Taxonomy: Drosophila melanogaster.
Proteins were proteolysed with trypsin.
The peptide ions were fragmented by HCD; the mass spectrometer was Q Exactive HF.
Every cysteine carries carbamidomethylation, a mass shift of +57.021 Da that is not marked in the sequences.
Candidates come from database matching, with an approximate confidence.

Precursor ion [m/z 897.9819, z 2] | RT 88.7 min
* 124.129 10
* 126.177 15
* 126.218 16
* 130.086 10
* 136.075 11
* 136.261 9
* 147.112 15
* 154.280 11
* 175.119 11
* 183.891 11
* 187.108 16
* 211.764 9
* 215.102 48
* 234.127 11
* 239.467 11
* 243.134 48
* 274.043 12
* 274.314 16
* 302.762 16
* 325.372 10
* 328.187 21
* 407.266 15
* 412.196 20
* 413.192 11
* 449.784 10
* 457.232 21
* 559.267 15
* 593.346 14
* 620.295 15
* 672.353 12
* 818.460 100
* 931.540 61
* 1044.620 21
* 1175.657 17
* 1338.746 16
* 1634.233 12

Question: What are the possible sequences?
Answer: DVIEYMILPQWFLK - 99%

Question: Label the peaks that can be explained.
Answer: 130.09 -> y1-17, 136.08 -> imm Y, 147.11 -> y1, 187.11 -> a2, 215.10 -> b2, 243.13 -> int IE, 328.19 -> b3, 407.27 -> y3, 412.20 -> int PQW, 457.23 -> b4, 559.27 -> int PQWF, 593.35 -> y4, 620.30 -> b5, 672.35 -> int PQWFL, 818.46 -> y6, 931.54 -> y7, 1044.62 -> y8, 1175.66 -> y9, 1338.75 -> y10